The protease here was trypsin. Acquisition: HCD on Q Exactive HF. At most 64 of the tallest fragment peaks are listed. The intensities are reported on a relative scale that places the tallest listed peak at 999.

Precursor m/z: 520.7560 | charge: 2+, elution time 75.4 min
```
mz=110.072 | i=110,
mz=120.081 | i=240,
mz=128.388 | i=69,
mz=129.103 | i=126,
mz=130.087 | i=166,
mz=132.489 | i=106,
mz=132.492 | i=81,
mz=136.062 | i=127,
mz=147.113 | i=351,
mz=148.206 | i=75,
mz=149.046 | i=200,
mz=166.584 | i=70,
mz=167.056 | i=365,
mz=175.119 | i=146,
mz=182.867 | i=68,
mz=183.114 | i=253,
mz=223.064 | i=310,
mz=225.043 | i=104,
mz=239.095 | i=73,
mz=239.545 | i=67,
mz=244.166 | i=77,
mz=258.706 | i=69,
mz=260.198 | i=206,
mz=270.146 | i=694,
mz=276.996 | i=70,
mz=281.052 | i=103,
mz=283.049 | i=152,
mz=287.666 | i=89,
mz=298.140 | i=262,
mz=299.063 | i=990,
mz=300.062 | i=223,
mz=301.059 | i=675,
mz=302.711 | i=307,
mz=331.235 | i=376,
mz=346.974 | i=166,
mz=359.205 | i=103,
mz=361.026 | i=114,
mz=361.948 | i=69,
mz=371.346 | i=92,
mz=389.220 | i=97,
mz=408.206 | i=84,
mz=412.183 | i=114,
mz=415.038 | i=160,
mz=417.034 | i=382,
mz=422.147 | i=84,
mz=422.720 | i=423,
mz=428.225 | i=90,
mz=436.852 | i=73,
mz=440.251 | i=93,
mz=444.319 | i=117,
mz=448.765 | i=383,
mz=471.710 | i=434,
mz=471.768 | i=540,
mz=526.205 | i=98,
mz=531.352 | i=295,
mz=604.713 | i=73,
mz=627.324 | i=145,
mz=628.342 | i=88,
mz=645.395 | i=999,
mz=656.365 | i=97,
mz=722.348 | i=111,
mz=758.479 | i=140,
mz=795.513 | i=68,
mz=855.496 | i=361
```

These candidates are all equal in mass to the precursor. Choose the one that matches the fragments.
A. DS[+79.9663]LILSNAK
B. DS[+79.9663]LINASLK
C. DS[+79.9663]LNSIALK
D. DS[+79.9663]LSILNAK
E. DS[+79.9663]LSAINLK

Answer: C
Series b and y, matched ions: 3 for A, 4 for B, 7 for C, 3 for D and 5 for E.

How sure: 99%
Fragment matches:
m/z 147.113: y_1 +K
m/z 260.198: y_2 +L
m/z 331.235: y_3 +A
m/z 444.319: y_4 +I
m/z 531.352: y_5 +S
m/z 645.395: y_6 +N
m/z 758.479: y_7 +L
m/z 129.103: y_1-18
m/z 130.087: y_1-17
m/z 298.140: b_3-98
m/z 412.183: b_4-98
m/z 471.768: precursor-98^2+